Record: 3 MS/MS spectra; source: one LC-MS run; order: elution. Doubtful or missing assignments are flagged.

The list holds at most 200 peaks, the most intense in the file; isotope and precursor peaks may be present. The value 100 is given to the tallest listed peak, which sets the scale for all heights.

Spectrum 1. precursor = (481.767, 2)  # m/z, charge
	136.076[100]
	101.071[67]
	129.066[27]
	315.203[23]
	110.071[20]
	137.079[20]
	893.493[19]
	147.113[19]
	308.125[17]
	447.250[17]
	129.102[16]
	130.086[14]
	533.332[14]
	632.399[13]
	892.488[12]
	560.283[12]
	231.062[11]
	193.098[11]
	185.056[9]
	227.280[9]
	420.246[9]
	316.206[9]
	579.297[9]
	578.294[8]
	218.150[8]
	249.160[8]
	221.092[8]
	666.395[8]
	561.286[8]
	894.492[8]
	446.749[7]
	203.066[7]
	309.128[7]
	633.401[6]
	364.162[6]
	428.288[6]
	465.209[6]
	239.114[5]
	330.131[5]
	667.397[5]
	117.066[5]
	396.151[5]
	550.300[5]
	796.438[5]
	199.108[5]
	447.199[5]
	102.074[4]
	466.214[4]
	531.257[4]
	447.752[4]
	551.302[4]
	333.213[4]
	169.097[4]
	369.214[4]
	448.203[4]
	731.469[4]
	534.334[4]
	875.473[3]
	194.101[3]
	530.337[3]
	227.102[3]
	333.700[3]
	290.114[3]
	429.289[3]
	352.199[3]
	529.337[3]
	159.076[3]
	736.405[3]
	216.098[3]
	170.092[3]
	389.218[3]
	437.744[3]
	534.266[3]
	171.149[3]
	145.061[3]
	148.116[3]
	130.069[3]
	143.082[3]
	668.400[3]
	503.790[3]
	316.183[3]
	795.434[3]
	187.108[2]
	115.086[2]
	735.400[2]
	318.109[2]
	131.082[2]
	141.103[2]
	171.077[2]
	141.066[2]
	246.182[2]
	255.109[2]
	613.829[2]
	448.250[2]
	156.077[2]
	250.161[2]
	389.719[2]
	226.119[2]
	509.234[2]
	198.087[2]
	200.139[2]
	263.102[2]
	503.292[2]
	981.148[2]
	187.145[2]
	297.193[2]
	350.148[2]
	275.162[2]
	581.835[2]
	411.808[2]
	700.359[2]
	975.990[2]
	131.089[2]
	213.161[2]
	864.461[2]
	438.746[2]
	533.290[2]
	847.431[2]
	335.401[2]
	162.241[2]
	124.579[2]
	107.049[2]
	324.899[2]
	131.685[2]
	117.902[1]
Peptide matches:
  DDVVISSVK picked at isotope +1 | firm
Chemical formula: C41H72N10O16 | Calculated mass: 960.5128 Da | Bonds covered: 7 of 8
Fragment annotation: y1-H2O at 129.10; y1-NH3 at 130.09; y1-NH3 13C at 131.09; y1 at 147.11; y1 13C at 148.12; a2 at 203.07; b2 at 231.06; y2 at 246.18; y3-H2O at 315.20; y3-NH3 at 316.18; y3-H2O 13C at 316.21; b3 at 330.13; y3 at 333.21; y4 at 420.25; y5 at 533.33; y5 13C at 534.33; y6 at 632.40; y6 13C at 633.40; y7 at 731.47

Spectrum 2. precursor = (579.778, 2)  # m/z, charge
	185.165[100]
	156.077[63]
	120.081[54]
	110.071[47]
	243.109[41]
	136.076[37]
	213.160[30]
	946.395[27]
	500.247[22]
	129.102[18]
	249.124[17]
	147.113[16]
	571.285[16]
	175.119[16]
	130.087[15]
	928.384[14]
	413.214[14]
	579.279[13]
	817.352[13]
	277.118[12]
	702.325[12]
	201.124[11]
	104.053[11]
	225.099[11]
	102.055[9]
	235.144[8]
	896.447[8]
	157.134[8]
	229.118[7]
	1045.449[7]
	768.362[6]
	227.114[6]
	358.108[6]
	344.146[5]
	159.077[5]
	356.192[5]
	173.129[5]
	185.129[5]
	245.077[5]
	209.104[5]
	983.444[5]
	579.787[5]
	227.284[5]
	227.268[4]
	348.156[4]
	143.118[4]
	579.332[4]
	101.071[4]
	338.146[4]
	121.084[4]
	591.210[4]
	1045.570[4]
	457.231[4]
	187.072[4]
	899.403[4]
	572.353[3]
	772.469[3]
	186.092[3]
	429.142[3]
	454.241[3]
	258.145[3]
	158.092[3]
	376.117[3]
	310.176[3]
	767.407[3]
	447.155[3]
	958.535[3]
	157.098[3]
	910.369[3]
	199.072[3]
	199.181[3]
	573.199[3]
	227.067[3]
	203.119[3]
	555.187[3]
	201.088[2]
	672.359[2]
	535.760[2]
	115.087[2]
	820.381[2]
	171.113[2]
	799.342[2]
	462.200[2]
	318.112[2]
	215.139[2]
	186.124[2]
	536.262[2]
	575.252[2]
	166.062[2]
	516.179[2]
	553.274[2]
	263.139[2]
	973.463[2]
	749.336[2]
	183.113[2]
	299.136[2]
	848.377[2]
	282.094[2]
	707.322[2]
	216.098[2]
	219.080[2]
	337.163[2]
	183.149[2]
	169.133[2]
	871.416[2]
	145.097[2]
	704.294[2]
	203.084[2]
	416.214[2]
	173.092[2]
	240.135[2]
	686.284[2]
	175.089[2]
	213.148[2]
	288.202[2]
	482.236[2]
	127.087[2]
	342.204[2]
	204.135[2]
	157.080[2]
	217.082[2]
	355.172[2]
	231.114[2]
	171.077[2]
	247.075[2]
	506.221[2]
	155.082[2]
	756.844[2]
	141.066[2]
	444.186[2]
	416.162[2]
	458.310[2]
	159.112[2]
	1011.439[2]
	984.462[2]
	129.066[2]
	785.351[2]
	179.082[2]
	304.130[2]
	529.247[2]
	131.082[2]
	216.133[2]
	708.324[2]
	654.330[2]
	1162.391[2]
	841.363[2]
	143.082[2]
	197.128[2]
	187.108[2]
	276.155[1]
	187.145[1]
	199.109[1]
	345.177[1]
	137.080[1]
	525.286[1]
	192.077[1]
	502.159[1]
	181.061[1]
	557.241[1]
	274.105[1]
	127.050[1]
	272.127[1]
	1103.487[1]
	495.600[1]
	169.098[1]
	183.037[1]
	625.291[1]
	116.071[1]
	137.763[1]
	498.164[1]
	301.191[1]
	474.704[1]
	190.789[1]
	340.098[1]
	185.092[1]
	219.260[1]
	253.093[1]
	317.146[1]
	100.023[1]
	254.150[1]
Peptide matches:
  IVEDMASGLSH | firm
Chemical formula: C48H79N13O18S | Calculated mass: 1157.5387 Da | Bonds covered: 9 of 10
Fragment annotation: immonium E at 102.06; immonium M at 104.05; immonium H at 110.07; internal-AS-CO at 131.08; internal-AS-H2O at 141.07; internal-GL-CO at 143.12; y1 at 156.08; y1 13C at 157.08; internal-AS at 159.08; internal-GL at 171.11; internal-LS-CO at 173.13; internal-MA-CO at 175.09; internal-LS-H2O at 183.11; a2 at 185.17; internal-LS at 201.12; internal-MA at 203.08; b2 at 213.16; internal-ASG at 216.10; internal-ED-CO at 217.08; internal-DM-CO at 219.08; y2-H2O at 225.10; internal-ED-H2O at 227.07; internal-VE at 229.12; internal-SGL-H2O at 240.14; y2 at 243.11; internal-ED at 245.08; internal-DM at 247.08; internal-SGL at 258.15; internal-DMA at 318.11; b3 at 342.20; internal-VED at 344.15; internal-SGLS at 345.18; y3 at 356.19; internal-EDM-H2O at 358.11; internal-EDM at 376.12; y4 at 413.21; internal-EDMA at 447.16; b4 at 457.23; y5-H2O at 482.24; y5 at 500.25; y6-H2O at 553.27; y6 at 571.29; y7 at 702.33; b8-H2O at 785.35; y8-H2O at 799.34; y8 at 817.35; y9-H2O at 928.38; y9 at 946.40

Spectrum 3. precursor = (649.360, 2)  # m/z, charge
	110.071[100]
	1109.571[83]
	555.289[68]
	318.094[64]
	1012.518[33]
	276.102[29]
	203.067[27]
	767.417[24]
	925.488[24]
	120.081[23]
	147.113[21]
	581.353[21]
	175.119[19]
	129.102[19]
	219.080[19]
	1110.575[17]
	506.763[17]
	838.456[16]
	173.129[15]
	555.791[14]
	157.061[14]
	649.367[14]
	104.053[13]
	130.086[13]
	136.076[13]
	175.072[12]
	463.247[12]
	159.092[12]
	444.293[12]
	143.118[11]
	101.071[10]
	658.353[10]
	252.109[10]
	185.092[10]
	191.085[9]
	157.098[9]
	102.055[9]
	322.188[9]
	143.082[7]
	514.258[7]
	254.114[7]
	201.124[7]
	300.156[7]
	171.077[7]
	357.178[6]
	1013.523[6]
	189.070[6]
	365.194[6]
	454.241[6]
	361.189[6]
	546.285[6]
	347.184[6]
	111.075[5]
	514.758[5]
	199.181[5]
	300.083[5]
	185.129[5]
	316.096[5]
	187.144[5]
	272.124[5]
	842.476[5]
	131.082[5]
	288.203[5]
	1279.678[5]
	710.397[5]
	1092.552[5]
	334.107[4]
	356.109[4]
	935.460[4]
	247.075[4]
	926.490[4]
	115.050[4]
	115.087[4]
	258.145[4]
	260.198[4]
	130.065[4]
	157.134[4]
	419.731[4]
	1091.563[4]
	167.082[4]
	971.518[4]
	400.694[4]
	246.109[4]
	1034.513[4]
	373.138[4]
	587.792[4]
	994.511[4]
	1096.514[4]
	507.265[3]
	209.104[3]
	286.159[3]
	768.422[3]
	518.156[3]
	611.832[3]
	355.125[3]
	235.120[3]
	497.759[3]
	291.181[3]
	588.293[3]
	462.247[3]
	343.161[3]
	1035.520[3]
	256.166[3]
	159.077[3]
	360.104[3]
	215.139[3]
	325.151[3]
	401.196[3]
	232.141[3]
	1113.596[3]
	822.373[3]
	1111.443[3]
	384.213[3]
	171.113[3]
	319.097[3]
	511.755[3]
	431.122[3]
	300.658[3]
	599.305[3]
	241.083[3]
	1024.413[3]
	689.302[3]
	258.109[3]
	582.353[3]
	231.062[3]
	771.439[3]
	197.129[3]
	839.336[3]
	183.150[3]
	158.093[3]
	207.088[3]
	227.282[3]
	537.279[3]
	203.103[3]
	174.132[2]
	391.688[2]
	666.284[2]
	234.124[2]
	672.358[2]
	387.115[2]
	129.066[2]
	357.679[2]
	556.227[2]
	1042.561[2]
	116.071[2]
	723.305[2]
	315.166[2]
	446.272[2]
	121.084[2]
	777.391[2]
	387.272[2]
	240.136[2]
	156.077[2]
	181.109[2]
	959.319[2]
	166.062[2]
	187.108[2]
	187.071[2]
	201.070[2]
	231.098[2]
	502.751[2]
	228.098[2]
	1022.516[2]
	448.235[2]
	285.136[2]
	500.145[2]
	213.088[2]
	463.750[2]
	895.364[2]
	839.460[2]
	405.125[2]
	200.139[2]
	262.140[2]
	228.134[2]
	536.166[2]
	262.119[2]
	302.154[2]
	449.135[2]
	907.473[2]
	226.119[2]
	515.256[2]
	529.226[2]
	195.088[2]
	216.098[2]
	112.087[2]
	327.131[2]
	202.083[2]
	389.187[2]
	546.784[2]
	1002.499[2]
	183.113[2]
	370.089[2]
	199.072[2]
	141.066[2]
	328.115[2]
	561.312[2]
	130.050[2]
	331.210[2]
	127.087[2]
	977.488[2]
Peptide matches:
  IAAAEALPDAISR | speculative
Fragment annotation: immonium E at 102.06; immonium R-NH3 at 112.09; a2 at 157.13; y1-NH3 at 158.09; y1 at 175.12; b2 at 185.13; b3 at 256.17; y4 at 446.27; y6 at 658.35; y7 at 771.44; y8 at 842.48; y9 at 971.52; y10 at 1042.56; y11 at 1113.60

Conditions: Proteolysis was carried out with trypsin. Fragment ions were generated by HCD.